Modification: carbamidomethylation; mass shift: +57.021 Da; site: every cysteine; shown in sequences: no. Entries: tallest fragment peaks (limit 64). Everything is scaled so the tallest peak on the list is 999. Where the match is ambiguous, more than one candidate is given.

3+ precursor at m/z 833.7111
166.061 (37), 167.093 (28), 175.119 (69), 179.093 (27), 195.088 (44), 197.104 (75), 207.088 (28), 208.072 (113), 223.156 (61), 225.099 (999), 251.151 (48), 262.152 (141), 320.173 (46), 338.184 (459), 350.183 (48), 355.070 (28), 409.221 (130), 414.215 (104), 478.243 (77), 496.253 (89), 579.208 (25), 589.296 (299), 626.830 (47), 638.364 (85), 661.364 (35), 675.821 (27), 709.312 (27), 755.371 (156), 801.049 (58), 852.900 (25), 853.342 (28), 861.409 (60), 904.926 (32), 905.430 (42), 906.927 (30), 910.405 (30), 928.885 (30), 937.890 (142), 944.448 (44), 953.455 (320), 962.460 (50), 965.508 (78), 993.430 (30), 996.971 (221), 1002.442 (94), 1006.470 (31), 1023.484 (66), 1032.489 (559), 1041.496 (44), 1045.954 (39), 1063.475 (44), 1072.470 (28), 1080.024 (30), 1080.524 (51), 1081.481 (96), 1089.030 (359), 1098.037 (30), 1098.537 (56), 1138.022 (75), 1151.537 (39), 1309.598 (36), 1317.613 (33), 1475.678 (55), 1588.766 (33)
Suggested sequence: SHIASPSPCPDRMPLPS(+79.97)PTESR
ID confidence: confident
Other possibilities: n/a
Modifications: phosphorylation on S17
Calculated monoisotopic mass: 2498.1083 Da
Precursor error: +1.2 ppm
Share of listed intensity explained: 77%
Observed mass: 2498.111 Da
Residues the ladder does not order: S1-H2, P6-S7, P8-D11, R12-L15, P16-S17, P18-E20
Peak annotations: y1+ 175.119; a2+ 197.104; b2-H2O+ 207.088; int(HI-CO) 223.156; b2+ 225.099; int(HI) 251.151; y2+ 262.152; b3-H2O+ 320.173; b3+ 338.184; b4+ 409.221; b5-H2O+ 478.243; b5+ 496.253; y5+ 589.296; y11-H3PO4++ 626.830; y11++ 675.821; y7-H3PO4+ 755.371; parent-H3PO4+++ 801.049; y7+ 853.342; y15-H3PO4++ 861.409; y16-H3PO4++ 904.926; y16-H3PO4++ 13C 905.430; b17-H3PO4++ 906.927; y15++ 910.405; y17-H3PO4++ 953.455; y9-H3PO4+ 965.508; y17-H2O++ 993.430; y18-H3PO4++ 996.971; y17++ 1002.442; y19-H3PO4++ 1032.489; y18++ 1045.954; y19-H2O++ 1072.470; y19++ 1081.481; y20-H3PO4++ 1089.030; y20++ 1138.022

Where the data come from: The study covers Saccharomyces cerevisiae and Homo sapiens. Conditions of this sample: extract: phosphopeptides (Fe(III)-IMAC enrichment). The mass spectrometer was Orbitrap Fusion Lumos.